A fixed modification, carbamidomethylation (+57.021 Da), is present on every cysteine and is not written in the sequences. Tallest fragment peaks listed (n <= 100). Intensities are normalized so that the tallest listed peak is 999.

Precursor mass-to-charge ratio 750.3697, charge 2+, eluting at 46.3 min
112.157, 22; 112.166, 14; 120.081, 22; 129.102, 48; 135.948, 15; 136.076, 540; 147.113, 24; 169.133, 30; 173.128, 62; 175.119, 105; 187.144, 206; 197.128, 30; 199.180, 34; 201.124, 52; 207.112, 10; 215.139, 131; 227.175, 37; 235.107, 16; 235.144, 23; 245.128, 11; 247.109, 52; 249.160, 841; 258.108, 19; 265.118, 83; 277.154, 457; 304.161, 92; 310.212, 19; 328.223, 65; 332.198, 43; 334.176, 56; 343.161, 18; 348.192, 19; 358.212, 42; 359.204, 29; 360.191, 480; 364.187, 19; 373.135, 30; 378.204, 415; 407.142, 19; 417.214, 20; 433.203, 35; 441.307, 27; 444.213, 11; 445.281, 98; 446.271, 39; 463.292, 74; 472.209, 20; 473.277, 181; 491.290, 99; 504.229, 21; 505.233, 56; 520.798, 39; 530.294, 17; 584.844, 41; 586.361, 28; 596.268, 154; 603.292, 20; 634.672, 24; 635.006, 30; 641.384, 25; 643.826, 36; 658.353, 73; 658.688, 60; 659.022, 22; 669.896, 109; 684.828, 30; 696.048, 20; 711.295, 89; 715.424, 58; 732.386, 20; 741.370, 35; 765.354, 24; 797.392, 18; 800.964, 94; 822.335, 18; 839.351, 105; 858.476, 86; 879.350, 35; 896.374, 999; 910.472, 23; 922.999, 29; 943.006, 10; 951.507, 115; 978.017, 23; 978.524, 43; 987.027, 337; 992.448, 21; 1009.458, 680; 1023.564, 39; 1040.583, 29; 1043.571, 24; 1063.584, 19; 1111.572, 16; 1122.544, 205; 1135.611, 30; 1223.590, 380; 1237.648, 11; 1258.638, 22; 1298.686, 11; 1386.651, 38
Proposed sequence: IYTILGQDYEER [firm]
PTMs: none
Formula: C67H102N16O23
Monoisotopic mass: 1498.7304 Da
Mass error: -3.7 ppm
Intensity explained: 73%
From protein: Prohibitin (PSYICH_LOCUS6938, A0A9P0CPU5)
Species: Psylliodes chrysocephalus
Residues whose order the peaks leave open: none
Fragment assignments:
- y_1, 175.119
- y_2, 304.161
- y_3, 433.203
- y_4, 596.268
- y_5, 711.295
- y_6, 839.351
- y_7, 896.374
- y_8, 1009.458
- y_8 2+, 505.233
- y_9, 1122.544
- y_10, 1223.590
- y_11, 1386.651
- b_2, 277.154
- b_3, 378.204
- b_4, 491.290
- y_7-NH3, 879.350
- y_10-H2O 2+, 603.292
- y_11-H2O 2+, 684.828
- b_3-H2O, 360.191
- b_4-H2O, 473.277
- b_5-H2O, 586.361
- a_2, 249.160
- a_4, 463.292
- precursor-H2O 2+, 741.370
- int TI-CO, 187.144
- int TI-H2O, 197.128
- int IL-CO, 199.180
- int TI, 215.139
- int IL, 227.175
- int YT-H2O, 247.109
- int YT, 265.118
- int TIL-H2O, 310.212
- int TIL, 328.223
- imm(Y), 136.076

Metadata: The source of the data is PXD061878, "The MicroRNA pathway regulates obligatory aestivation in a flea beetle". The biological material was derived from Psylliodes chrysocephalus. Sample conditions: material: whole body, adult females (pool of 4). The protein sample was treated with trypsin for digestion. How were the spectra acquired? On Q Exactive, using HCD.